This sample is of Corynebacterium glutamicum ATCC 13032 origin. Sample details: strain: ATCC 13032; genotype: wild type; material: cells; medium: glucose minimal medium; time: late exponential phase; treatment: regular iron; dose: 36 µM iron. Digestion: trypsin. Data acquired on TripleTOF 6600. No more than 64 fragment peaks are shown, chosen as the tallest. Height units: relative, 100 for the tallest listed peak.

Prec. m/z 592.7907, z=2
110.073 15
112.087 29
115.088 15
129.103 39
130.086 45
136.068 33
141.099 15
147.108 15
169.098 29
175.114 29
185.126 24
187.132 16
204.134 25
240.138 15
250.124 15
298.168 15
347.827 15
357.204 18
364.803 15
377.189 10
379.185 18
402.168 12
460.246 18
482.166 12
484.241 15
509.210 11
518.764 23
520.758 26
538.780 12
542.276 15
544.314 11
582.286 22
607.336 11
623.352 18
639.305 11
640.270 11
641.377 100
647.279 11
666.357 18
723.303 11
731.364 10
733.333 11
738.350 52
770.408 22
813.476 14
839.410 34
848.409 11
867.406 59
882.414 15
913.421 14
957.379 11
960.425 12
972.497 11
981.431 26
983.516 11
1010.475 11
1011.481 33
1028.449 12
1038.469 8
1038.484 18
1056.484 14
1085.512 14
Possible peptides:
1. VGYRFDENGK [98%]
Modifications: none
Molecular formula: C52H77N15O17
Error: +3.9 ppm
Share of listed intensity explained: 28%
Bond coverage: 5 of 9
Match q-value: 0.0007
Taxon: Corynebacterium glutamicum
Residues whose order the peaks leave open: G2-D6
Fragment annotation: y2 204.134; y9 1085.512; b6 738.350; b7 867.406; b8 981.431; b9 1038.469; y1-NH3 130.086; y8-H2O 1010.475; a2 129.103; a7 839.410; immonium R-NH3 112.087